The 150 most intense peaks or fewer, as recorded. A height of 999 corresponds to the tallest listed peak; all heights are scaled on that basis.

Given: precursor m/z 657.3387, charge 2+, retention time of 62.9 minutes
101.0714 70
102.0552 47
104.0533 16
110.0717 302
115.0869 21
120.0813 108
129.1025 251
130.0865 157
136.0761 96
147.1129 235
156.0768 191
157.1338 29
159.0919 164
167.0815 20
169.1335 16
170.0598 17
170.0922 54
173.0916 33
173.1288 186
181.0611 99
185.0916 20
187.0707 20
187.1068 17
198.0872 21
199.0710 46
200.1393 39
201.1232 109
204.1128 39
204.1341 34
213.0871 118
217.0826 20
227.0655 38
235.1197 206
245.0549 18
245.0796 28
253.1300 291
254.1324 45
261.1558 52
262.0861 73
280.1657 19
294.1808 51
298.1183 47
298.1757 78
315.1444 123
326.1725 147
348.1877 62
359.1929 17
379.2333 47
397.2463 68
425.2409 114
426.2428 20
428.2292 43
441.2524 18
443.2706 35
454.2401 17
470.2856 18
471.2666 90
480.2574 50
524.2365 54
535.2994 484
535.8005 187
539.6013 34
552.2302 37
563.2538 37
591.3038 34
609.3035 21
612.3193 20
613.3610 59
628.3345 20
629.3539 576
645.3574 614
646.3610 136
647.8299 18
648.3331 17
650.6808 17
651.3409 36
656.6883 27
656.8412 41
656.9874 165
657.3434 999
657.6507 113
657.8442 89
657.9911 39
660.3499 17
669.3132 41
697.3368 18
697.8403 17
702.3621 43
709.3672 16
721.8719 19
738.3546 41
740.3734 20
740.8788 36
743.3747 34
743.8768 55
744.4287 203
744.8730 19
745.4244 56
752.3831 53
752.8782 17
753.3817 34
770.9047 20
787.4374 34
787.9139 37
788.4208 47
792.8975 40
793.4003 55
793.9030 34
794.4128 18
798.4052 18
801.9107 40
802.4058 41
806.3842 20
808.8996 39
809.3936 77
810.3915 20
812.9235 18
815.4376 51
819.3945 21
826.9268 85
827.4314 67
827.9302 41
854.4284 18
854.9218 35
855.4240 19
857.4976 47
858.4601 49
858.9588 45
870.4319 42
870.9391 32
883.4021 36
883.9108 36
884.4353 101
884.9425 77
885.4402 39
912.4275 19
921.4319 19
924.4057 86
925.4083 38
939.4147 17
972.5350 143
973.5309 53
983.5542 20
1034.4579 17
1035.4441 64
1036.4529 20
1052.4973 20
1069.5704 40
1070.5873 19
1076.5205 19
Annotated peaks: 147.1129 is y1 +K; 261.1558 is y2 +N; 348.1877 is y3 +S; 645.3574 is y6 +PSI; 744.4287 is y7 +V; 972.5350 is y9 +N(deam)L; 535.2994 is y10 2+ +P; 245.0796 is b2 +ED; 669.3132 is b6; 129.1025 is y1-H2O; 130.0865 is y1-NH3; 628.3345 is y6-NH3; 227.0655 is b2-H2O; 552.2302 is b5-H2O; 102.0552 is a1; 217.0826 is a2; 280.1657 is PSI-H2O internal; 298.1757 is PSI internal; 326.1725 is PN(deam)L internal; 397.2463 is LVPS internal; 425.2409 is PN(deam)LV internal; 426.2428 is PN(deam)LV internal M+1; 535.8005 is y10 2+ M+1; 646.3610 is y6 M+1; 973.5309 is y9 M+1
Putative peptide: EDPN(deam)LVPSISNK, probability 90%
Modifications: deamidation on N4
Elemental formula: C56H92N14O22
Theoretical neutral mass: 1312.6511 Da
Error: +9.0 ppm
Bonds covered: 7 of 11
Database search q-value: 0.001
Residues whose order the peaks leave open: E1-D2, N4-L5, P7-I9

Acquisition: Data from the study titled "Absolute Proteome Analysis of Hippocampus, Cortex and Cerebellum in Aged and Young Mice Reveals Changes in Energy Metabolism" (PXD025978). The sample was prepared from Mus musculus. The sample: strain: C57BL/10J; extract: SDS lysate, MED FASP LysC and trypsin digest. Proteins were proteolysed with trypsin. Instrument and fragmentation method: Q Exactive HF, HCD.